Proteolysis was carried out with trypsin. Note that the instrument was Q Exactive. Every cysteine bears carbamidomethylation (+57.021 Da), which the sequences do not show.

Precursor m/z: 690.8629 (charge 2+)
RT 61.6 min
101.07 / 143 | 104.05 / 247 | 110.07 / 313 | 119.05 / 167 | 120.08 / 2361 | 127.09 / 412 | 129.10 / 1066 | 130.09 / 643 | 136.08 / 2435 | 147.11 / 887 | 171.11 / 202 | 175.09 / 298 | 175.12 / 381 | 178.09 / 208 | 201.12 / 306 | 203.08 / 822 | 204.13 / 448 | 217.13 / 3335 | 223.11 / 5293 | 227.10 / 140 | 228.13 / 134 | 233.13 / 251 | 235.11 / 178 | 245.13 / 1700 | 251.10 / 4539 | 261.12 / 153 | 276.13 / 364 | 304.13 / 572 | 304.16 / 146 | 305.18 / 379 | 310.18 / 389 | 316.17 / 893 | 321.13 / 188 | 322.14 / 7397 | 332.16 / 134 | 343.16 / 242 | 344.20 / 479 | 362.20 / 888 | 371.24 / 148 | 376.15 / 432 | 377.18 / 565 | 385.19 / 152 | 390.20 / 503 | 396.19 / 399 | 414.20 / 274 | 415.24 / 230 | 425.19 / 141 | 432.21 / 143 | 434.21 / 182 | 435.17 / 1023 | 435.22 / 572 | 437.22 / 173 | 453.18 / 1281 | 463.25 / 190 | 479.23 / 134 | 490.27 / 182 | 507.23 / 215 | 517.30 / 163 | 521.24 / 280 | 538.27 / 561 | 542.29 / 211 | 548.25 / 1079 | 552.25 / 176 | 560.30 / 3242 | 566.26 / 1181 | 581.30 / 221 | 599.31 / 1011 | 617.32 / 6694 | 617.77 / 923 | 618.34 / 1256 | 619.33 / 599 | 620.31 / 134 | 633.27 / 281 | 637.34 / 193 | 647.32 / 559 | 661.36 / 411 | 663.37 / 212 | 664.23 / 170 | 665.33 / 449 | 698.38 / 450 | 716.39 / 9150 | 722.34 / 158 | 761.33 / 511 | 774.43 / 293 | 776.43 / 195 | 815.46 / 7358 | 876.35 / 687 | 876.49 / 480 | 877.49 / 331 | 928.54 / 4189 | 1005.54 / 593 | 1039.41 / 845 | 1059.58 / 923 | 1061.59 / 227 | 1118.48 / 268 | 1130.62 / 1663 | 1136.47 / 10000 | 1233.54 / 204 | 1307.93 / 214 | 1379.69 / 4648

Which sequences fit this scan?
{"SYAMLVVGPTGTGK": "99%"}

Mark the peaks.
104.05 [imm(M)]; 129.10 [y1-18]; 130.09 [y1-17]; 136.08 [imm(Y)]; 147.11 [y1]; 175.09 [int. AM-28]; 203.08 [int. AM]; 204.13 [y2]; 223.11 [a2]; 235.11 [int. YA]; 251.10 [b2]; 304.13 [b3-18]; 305.18 [y3]; 316.17 [int. AML]; 322.14 [b3]; 344.20 [y4-18]; 362.20 [y4]; 414.20 [int. PTGTG]; 415.24 [int. AMLV]; 425.19 [a4]; 435.17 [b4-18]; 453.18 [b4]; 463.25 [y5]; 479.23 [int. YAML]; 538.27 [a5]; 542.29 [y6-18]; 548.25 [b5-18]; 560.30 [y6]; 566.26 [b5]; 599.31 [y7-18]; 617.32 [y7]; 637.34 [a6]; 647.32 [b6-18]; 665.33 [b6]; 698.38 [y8-18]; 716.39 [y8]; 815.46 [y9]; 928.54 [y10]; 1059.58 [y11]; 1130.62 [y12]
Looks chimeric with: FPPYDQCYYK (2+, m/z 690.80): 245.13 [b2]; 310.18 [y2]; 633.27 [y4]; 761.33 [y5]; 876.35 [y6]; 1039.41 [y7]; 1136.47 [y8]